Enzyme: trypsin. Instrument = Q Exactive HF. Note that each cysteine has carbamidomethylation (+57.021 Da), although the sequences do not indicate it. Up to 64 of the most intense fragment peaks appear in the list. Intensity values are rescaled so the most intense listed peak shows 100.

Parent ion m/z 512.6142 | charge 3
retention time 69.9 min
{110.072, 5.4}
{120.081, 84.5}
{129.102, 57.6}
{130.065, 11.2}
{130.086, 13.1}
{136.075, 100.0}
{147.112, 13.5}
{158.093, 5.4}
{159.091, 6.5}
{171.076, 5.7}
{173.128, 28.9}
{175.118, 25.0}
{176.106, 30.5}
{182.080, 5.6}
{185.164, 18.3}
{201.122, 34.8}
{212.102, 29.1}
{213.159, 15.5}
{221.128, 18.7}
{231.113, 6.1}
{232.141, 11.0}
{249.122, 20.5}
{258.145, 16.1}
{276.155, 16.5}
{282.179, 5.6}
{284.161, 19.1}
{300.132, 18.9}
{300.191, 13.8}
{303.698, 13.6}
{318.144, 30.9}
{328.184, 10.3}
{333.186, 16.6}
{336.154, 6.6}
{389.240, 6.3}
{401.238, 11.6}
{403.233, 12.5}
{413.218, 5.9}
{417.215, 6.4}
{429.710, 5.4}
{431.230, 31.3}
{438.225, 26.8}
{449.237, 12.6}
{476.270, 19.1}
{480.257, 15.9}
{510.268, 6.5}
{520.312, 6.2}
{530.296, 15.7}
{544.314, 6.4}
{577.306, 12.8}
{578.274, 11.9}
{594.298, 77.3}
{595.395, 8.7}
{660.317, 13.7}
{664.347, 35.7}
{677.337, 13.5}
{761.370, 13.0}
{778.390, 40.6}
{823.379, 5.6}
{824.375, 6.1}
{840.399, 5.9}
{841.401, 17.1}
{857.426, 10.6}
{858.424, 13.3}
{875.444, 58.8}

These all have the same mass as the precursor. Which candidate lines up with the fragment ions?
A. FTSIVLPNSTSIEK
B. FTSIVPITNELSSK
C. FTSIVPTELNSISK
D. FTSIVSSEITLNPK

A, peptide FTSIVLPNSTSIEK. b and y ions matched: 11 for A, 7 for B, 6 for C and 5 for D.

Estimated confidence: 99%
Fragment annotation: 120.081 imm. F, 129.102 y1-18, 130.086 y1-17, 147.112 y1, 173.128 internal-SI-28, 185.164 internal-IV-28, 201.122 internal-SI, 212.102 internal-PN, 213.159 internal-IV, 221.128 a2, 231.113 b2-18, 249.122 b2, 258.145 y2-18, 276.155 y2, 282.179 internal-SIV-18, 300.191 internal-SIV, 318.144 b3-18, 336.154 b3, 389.240 y3, 401.238 internal-TSIV, 429.710 y8-17^2+, 431.230 b4-18, 438.225 y8^2+, 449.237 b4, 476.270 y4, 530.296 b5-18, 664.347 y6, 761.370 y7-17, 778.390 y7, 857.426 y8-18, 858.424 y8-17, 875.444 y8
Probably mixed in: KFWTNYVNFTGR/3 at m/z 511.59, with 175.118 y1, 232.141 y2, 333.186 y3, 480.257 y4, 594.298 y5, 677.337 b5, 840.399 b6